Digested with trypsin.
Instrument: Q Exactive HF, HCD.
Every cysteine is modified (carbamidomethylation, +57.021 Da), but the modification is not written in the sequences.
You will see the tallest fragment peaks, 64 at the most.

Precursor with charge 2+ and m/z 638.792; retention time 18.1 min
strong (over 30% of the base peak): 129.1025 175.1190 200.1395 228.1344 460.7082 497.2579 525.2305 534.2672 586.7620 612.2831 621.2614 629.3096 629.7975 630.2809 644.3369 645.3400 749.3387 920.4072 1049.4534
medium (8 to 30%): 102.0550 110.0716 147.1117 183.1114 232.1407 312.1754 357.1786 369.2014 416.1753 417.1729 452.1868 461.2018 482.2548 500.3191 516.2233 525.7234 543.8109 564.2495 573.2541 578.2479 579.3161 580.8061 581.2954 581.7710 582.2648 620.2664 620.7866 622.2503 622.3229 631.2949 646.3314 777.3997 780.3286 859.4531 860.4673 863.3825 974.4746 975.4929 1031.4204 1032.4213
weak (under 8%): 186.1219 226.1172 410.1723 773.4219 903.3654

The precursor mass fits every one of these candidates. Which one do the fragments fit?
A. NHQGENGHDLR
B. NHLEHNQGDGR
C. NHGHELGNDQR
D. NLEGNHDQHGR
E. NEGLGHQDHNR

D

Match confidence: 0.99
Fragment ions:
102.06 E immonium
110.07 H immonium
175.12 y(1)
200.14 a(2)
228.13 b(2)
232.14 y(2)
357.18 b(3)
369.20 y(3)
460.71 y(8)^2
497.26 y(4)
516.22 y(9)-H2O^2
525.23 y(9)^2
573.25 y(10)-NH3^2
581.77 y(10)^2
612.28 y(5)
630.28 prec-NH3^2
749.34 y(6)
780.33 b(7)
863.38 y(7)
920.41 y(8)
1032.42 y(9)-NH3
1049.45 y(9)